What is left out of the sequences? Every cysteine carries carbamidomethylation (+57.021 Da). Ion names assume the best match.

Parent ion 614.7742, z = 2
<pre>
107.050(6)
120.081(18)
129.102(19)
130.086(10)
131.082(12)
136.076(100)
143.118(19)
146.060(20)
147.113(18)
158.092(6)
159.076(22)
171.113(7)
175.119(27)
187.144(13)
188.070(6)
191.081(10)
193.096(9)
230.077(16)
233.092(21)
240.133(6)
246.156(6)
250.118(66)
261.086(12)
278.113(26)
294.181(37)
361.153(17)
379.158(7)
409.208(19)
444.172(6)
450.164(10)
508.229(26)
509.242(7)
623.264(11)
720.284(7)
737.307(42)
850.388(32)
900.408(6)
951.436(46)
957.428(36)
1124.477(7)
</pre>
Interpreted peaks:
175.119 → y1
246.156 → y2
623.264 → y5
737.307 → y6
850.388 → y7
951.436 → y8
278.113 → b2
379.158 → b3
158.092 → y1-NH3
720.284 → y6-NH3
261.086 → b2-NH3
361.153 → b3-H2O
250.118 → a2
230.077 → ND internal
136.076 → imm Y
Top candidate: NYTINDMMAR (prob. 99%)
Mods: none; Formula: C50H81N15O17S2; Theoretical neutral mass: 1227.5376 Da; Precursor error: -3.1 ppm; Intensity explained: 53%; Bond coverage: 6 of 9; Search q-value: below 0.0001; Measured neutral mass: 1227.534 Da; Order taken from the database: N1-Y2, D6-M8

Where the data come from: Organism: Bordetella bronchiseptica. Recorded for this sample: material: cells; medium: Stainer-Scholte medium. Proteins were subjected to digestion with trypsin. Mass spectrometer used: Q Exactive.